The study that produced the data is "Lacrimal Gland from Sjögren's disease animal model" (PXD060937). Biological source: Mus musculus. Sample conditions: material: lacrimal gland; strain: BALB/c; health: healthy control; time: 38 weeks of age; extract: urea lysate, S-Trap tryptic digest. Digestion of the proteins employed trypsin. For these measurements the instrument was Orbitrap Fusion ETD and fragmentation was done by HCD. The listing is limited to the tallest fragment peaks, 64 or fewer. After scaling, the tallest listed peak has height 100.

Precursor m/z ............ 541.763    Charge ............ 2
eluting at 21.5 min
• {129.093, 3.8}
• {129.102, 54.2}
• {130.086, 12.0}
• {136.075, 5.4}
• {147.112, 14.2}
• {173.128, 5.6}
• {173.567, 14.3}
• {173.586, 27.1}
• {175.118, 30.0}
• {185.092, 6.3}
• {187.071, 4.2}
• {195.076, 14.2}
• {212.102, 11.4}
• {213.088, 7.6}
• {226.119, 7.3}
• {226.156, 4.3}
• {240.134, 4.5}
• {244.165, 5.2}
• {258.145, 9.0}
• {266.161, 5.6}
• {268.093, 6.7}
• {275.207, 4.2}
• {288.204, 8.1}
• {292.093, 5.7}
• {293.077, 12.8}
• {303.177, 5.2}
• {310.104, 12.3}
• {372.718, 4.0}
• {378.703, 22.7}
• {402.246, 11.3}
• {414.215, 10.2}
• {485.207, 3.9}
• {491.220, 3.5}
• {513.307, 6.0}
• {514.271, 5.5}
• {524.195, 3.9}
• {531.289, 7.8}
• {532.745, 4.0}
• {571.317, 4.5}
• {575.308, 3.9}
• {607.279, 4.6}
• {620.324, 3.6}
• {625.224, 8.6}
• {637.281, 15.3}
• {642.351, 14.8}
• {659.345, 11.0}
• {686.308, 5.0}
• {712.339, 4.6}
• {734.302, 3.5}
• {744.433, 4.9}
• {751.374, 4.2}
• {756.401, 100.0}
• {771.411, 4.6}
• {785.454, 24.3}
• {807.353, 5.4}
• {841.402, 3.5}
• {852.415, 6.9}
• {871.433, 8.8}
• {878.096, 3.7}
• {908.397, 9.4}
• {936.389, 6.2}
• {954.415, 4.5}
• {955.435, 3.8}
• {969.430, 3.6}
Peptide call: NPDPQEVQR [confident, 99%]
Modifications: none
Chemical formula: C44H71N15O17
Theoretical neutral mass: 1081.5152 Da
Matched intensity: 37%
Bonds covered: 7 of 8
Protein: Exocrine gland-secreted peptide 1 (Esp1, Q3LHH8)
Location: 48-56
Protein's organism: Mus musculus
Assigned peaks: 175.118 [y1], 195.076 [b2-NH3], 212.102 [b2], 303.177 [y2], 310.104 [b3-NH3], 378.703 [y6^2], 402.246 [y3], 531.289 [y4], 659.345 [y5], 756.401 [y6], 871.433 [y7], 908.397 [b8]